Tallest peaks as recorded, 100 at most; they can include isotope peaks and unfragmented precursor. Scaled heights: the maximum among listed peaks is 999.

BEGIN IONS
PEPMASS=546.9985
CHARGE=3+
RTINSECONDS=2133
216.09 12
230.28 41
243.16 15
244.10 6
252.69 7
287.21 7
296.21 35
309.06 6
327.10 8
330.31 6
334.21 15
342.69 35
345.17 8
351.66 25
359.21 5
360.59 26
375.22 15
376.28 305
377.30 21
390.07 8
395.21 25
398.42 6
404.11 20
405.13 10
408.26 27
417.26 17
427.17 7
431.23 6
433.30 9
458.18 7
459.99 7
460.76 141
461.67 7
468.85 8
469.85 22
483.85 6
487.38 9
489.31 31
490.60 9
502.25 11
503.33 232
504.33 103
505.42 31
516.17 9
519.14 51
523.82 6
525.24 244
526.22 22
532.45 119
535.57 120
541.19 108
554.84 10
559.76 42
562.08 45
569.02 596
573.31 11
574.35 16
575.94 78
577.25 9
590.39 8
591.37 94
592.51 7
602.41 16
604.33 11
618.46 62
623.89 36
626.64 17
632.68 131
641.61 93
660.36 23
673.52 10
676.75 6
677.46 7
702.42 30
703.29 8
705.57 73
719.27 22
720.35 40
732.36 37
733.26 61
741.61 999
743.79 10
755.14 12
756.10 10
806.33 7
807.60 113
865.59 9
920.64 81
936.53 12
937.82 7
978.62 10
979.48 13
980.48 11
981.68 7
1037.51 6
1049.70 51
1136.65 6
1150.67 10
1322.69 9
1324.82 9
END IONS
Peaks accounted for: no ion series assigned
Best match: no reliable match
Observed mass: 1637.974 Da

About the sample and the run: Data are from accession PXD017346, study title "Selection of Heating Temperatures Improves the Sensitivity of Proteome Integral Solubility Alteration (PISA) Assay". Source organism: Homo sapiens. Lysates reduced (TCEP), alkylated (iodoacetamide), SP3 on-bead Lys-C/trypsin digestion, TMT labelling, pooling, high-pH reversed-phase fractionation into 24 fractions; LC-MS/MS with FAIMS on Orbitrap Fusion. Experimental condition: material: cell line lysate. The protein sample was treated with trypsin for digestion. Fragmentation: CID; instrument: Orbitrap Fusion. Fragment masses are of low resolution, good to about 0.5 m/z.